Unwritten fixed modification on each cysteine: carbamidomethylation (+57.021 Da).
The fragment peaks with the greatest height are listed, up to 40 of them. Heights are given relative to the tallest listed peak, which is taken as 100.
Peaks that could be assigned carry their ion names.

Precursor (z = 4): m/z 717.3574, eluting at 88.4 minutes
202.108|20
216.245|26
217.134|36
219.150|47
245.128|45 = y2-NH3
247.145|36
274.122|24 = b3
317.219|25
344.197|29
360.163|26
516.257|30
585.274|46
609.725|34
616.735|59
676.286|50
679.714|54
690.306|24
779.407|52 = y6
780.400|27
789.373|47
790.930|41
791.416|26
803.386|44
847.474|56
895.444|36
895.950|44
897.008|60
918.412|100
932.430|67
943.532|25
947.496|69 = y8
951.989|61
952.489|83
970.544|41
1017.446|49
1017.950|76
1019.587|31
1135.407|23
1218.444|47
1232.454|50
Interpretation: AAMMGITGLVTHNFLTGGM(+15.99)PAFEQISR, 35%; or AAMM(+15.99)GITGLVTHNFLTGGMPAFEQISR, 20%; or something else, 45%
The fragments leave the site open.

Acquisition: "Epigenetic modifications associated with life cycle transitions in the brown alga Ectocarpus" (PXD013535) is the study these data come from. The sample analysed here came from Ectocarpus siliculosus. Recorded for this sample: strain: Ec32; material: histones from isolated nuclei; extract: acid-extracted histones, SDS-PAGE gel band, protease digest. Digestion enzyme: trypsin. The fragmentation method was HCD, and the measurements were made on Q Exactive HF-X.